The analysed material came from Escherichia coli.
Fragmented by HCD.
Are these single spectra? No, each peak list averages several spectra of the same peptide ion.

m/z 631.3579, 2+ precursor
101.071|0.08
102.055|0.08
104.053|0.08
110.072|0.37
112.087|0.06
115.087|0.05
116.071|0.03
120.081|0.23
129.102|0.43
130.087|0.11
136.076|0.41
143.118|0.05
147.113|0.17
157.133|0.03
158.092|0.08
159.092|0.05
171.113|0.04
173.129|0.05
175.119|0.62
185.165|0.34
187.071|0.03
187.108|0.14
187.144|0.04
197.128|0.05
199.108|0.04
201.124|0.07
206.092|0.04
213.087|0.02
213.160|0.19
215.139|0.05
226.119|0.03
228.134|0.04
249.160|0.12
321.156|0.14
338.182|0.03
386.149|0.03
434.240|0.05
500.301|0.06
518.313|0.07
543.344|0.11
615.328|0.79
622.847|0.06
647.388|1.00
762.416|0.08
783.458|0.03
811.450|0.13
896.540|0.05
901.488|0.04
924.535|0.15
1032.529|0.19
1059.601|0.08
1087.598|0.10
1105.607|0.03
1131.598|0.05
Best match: IVMRDPVLYR 99%
Formula: C57H96N16O14S | Monoisotopic mass: 1260.7013 Da | Organism: Escherichia coli | Order not fixed by the main ion series: I1-V2, M3-R4, P6-V7
Interpreted peaks: 104.05 imm(M) | 112.09 imm(R-NH3) | 136.08 imm(Y) | 158.09 y(1)-NH3 | 175.12 y(1) | 185.17 a(2) | 197.13 internal PV | 213.09 internal DP | 213.16 b(2) | 321.16 y(2)-NH3 | 338.18 y(2) | 434.24 y(3)-NH3 | 500.30 b(4) | 615.33 b(5) | 622.85 parent-NH3^2+ | 647.39 y(5) | 762.42 y(6) | 783.46 a(7) | 811.45 b(7) | 896.54 a(8) | 901.49 y(7)-NH3 | 924.54 b(8) | 1032.53 y(8)-NH3 | 1059.60 a(9) | 1087.60 b(9) | 1131.60 y(9)-NH3